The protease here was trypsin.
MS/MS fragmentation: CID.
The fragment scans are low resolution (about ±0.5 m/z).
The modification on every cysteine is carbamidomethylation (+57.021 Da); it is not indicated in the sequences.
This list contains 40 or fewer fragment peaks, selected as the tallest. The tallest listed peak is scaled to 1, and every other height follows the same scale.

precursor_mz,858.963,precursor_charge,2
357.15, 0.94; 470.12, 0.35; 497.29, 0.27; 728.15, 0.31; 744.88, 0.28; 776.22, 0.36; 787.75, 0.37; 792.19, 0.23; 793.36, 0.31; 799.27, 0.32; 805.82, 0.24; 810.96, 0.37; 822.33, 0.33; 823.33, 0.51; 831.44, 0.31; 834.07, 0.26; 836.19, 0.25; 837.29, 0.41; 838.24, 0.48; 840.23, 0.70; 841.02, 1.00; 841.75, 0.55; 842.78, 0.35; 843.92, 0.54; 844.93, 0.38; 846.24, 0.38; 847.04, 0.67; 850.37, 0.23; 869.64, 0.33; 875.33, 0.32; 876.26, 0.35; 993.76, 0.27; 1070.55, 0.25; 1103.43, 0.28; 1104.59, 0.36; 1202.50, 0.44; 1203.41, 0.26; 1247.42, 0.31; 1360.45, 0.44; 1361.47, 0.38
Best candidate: NLTWVDIFEEIPIK
Probability: 90%
Also possible: -
Mods: none; Theoretical neutral mass: 1715.9134 Da; Intensity explained: 27%; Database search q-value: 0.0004; Precursor neutral mass: 1715.911 Da; Order not fixed by the main ion series: N1-W4, D6-I7, P12-K14
Ions assigned: y3 +PIK (357.15), y4 +I (470.12), y6 +EE (728.15), y7 +F (875.33), y9 +DI (1103.43), y10 +V (1202.50), b10 (1247.42), b11 +I (1360.45), b4-H2O (497.29), y10 isotope (1203.41), b11 isotope (1361.47)